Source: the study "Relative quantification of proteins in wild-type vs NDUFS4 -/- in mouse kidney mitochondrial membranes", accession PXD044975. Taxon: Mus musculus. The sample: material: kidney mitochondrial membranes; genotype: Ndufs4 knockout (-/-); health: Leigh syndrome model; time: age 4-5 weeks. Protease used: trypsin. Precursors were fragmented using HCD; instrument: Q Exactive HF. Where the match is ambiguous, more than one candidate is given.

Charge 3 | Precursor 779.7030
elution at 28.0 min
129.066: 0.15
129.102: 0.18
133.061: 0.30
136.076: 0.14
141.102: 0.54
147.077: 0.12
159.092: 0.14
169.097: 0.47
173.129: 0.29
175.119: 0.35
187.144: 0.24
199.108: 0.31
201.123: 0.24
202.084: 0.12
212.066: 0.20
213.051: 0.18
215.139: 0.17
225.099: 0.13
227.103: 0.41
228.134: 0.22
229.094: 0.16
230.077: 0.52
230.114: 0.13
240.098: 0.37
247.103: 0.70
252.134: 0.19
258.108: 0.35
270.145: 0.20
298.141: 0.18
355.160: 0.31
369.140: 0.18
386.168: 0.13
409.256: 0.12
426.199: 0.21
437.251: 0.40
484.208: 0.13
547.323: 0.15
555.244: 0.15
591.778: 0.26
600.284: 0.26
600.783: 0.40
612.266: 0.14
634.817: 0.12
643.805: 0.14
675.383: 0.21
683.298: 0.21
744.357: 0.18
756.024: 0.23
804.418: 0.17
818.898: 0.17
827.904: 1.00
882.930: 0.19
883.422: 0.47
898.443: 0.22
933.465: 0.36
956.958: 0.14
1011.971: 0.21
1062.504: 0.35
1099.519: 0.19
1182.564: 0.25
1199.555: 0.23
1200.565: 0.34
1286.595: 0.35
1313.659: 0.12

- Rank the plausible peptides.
  APEQEQPATVSHEEEQASTIR (confident, 99%)

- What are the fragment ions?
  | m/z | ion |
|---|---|
| 141.102 | a2 |
| 169.097 | b2 |
| 173.129 | internal-TV-CO |
| 175.119 | y1 |
| 187.144 | internal-TI-CO |
| 199.108 | internal-PE-CO |
| 201.123 | internal-TV |
| 215.139 | internal-TI |
| 225.099 | internal-SH |
| 227.103 | internal-PE |
| 230.114 | internal-EQ-CO |
| 240.098 | internal-EQ-H2O |
| 258.108 | internal-EQ |
| 270.145 | a3 |
| 298.141 | b3 |
| 355.160 | internal-PEQ |
| 386.168 | internal-QEQ |
| 426.199 | b4 |
| 547.323 | y5 |
| 555.244 | b5 |
| 591.778 | y10-NH3++ |
| 600.284 | y10++ |
| 612.266 | internal-PEQEQ |
| 643.805 | y11++ |
| 675.383 | y6 |
| 683.298 | b6 |
| 756.024 | y20+++ |
| 804.418 | y7 |
| 818.898 | y15-H2O++ |
| 827.904 | y15++ |
| 882.930 | y16-H2O++ |
| 883.422 | y16-NH3++ |
| 933.465 | y8 |
| 1011.971 | y18-NH3++ |
| 1062.504 | y9 |
| 1199.555 | y10 |
| 1286.595 | y11 |